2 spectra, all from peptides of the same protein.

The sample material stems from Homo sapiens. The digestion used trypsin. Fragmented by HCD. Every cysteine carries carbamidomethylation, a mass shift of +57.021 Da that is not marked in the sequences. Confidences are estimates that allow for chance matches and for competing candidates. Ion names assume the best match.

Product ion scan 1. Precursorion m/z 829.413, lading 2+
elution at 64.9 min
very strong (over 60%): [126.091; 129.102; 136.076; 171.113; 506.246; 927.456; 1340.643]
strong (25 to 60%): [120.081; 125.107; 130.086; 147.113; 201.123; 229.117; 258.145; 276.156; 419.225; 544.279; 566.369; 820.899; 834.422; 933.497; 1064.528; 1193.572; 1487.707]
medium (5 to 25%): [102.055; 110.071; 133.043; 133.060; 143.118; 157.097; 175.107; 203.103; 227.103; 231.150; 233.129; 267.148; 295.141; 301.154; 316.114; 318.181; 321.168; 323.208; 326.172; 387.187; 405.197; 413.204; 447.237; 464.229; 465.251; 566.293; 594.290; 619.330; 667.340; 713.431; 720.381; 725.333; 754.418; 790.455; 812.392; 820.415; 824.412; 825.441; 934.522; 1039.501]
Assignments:
147.113	y1
276.156	y2
405.197	y3
506.246	y4
619.330	y5
720.381	y6
834.422	y7
933.497	y8
1064.528	y9
1193.572	y10
1340.643	y11
1487.707	y12
171.113	b1
318.181	b2
465.251	b3
594.290	b4
725.333	b5
1039.501	b8
129.102	y1-H2O
130.086	y1-NH3
258.145	y2-H2O
387.187	y3-H2O
301.154	b2-NH3
447.237	b3-H2O
143.118	a1
820.899	prec-NH3(2+)
102.055	imm. E
120.081	imm. F
Interpretation: [Acetyl]-KFFEMVNTITEEK (prob. 0.99)

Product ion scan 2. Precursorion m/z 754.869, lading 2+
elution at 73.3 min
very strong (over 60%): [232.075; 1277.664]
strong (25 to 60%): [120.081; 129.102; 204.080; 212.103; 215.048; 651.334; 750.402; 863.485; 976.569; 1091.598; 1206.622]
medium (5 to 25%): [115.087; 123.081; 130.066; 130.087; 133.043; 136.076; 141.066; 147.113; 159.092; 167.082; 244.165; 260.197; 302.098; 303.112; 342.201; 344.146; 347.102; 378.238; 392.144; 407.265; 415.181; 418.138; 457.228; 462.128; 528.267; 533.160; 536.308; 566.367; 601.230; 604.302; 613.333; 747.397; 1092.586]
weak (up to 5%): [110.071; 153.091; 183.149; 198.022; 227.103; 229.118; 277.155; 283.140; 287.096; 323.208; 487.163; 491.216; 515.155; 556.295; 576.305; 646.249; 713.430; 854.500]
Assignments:
147.113	y1
260.197	y2
407.265	y3
536.308	y4
651.334	y5
750.402	y6
863.485	y7
976.569	y8
1091.598	y9
1206.622	y10
1277.664	y11
232.075	b2
303.112	b3
418.138	b4
533.160	b5
646.249	b6
129.102	y1-H2O
130.087	y1-NH3
515.155	b5-H2O
204.080	a2
229.118	DL internal
302.098	AN[Deamidated]D internal
342.201	DLL internal
344.146	N[Deamidated]DL internal
347.102	CAN[Deamidated] internal
392.144	DEF internal
415.181	AN[Deamidated]DL internal
457.228	N[Deamidated]DLL internal
462.128	CAN[Deamidated]D internal
491.216	VDEF internal
120.081	imm. F
133.043	imm. C(cam)
Interpretation: ACAN[Deamidated]DLLVDEFLK (prob. 0.99)

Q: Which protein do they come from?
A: Mitogen-activated protein kinase kinase kinase 5 (MAP3K5, Q99683).

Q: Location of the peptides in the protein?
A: KFFEMVNTITEEK (645-657), ACANDLLVDEFLK (927-939).

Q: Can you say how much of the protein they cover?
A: Covered: 26 of 1374 residues = 2%.